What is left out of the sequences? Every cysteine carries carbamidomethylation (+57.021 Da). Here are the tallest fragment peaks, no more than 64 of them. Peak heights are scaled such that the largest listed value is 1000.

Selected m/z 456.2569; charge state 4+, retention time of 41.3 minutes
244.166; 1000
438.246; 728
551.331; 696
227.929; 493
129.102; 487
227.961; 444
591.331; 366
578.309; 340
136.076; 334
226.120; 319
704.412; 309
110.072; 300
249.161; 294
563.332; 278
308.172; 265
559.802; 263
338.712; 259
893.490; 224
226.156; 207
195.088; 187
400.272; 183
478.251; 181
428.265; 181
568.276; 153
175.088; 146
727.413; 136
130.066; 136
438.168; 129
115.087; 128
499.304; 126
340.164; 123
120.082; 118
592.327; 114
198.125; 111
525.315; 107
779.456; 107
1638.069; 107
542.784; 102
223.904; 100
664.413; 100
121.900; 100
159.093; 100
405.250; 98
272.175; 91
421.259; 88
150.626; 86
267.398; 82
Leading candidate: LYKWLPQNDLLGHPK
Confidence: 65%
Other possibilities: LYKWIPQNDLLGHPK (prob. 25%); IYKWLPQNDLLGHPK (prob. 5%)
Observed mass: 1820.998 Da
Assigned peaks, assuming the first: y2 = 244.166, y4 = 438.246, y5 = 551.331, y6 = 664.413, y8 = 893.490, y10++ = 559.802, b3 = 405.250, b4 = 591.331, b5 = 704.412, y1-H2O = 129.102, y2-H2O = 226.156, a2 = 249.161, a4 = 563.332, internal-GH = 195.088, internal-PQ-CO = 198.125, internal-PQ = 226.120, internal-LGH = 308.172, internal-PQN = 340.164, internal-LLGH = 421.259, internal-KWL = 428.265, internal-PQNDL = 568.276, imm. H = 110.072, imm. Y = 136.076, imm. W = 159.093

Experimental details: Species in the dataset: Mus musculus and Heterocephalus glaber. Recorded for this sample: extract: in-gel tryptic digest. Peptides were generated by digestion with trypsin. The peptide ions were fragmented by HCD; the mass spectrometer was Orbitrap Exploris 480.